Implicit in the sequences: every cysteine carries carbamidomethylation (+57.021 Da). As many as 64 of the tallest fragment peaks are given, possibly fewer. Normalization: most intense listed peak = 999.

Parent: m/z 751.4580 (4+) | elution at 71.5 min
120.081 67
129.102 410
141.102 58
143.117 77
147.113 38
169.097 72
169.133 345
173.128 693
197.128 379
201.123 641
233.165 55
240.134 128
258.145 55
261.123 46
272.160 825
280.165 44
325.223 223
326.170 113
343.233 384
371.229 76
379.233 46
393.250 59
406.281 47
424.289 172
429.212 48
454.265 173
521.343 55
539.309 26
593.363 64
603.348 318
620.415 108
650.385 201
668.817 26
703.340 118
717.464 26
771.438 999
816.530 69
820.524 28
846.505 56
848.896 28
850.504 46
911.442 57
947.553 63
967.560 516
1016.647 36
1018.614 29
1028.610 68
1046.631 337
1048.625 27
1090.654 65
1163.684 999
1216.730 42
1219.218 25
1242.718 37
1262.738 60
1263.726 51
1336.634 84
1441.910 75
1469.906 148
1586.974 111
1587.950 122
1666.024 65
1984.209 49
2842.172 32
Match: TVAVPVEKPVPVTVPVKVPVPVPAPYPVK, 0.90
Molecular formula: C146H240N32O35 | Theoretical neutral mass: 3001.7984 Da | Bonds covered: 12 of 28 | Organism: Apis mellifera | Measured neutral mass: 3001.803 Da | Stretches of unproven order: T1-V2, P5-V12, T13-V14, P15-K17, P19-V20, P21-V22, P23-A24, P25-Y26, P27-V28
Fragment annotation:
y7 771.438
y11 1163.684
b3 272.160
a2 173.128
b2 201.123
y9 967.560
y1-H2O 129.102
y3 343.233
int. VP 197.128
int. VP-CO 169.133
y5 603.348
y3-H2O 325.223
b13-H2O^2 650.385
int. PVEK 454.265
int. VPVK 424.289
int. EK-H2O 240.134
int. PVE 326.170
y15 1586.974
int. PVKVPV 620.415
b4 371.229
int. PA 169.097
int. PVPVTV 593.363
y12 1262.738
int. PVPV 393.250
int. PA-CO 141.102
int. PVKVP 521.343
int. EK 258.145
int. PAPY 429.212
int. PY 261.123
b12 1216.730
y1 147.113

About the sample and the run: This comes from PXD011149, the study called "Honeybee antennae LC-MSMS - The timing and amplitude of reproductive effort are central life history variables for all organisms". Material from Apis mellifera was analysed. The digesting enzyme was trypsin. Data acquired on Q Exactive.